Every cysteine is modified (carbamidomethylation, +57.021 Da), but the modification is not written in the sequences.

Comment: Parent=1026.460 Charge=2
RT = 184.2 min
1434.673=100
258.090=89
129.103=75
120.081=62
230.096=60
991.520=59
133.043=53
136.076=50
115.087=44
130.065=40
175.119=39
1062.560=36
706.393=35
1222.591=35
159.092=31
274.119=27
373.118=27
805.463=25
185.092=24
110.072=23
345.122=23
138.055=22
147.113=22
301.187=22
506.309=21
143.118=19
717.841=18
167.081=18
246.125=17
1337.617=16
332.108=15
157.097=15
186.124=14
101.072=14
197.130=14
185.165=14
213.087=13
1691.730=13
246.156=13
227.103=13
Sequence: SWSPCPDCAGEVAEFLAR, 90%
Modified residues: only the fixed ones | Theoretical neutral mass: 2050.8877 Da
Annotation: 120.08 [F immonium] | 133.04 [C(cam) immonium] | 157.10 [int(SP-28)] | 159.09 [W immonium] | 167.08 [int(SP-18)] | 175.12 [y1] | 185.09 [int(SP)] | 213.09 [int(PD)] | 230.10 [int(PC-28)] | 246.13 [a2] | 246.16 [y2] | 258.09 [int(PC)] | 274.12 [b2] | 345.12 [int(SPC)] | 373.12 [int(CPD)] | 506.31 [y4] | 706.39 [y6] | 717.84 [y13(2+)] | 805.46 [y7] | 991.52 [y9] | 1062.56 [y10] | 1222.59 [y11] | 1337.62 [y12] | 1434.67 [y13]

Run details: Derived from Homo sapiens. Recorded for this sample: material: peripheral blood mononuclear cells; treatment: inflammatory stimulation plus dexamethasone; extract: cytoplasmic proteins. The method of fragmentation was HCD.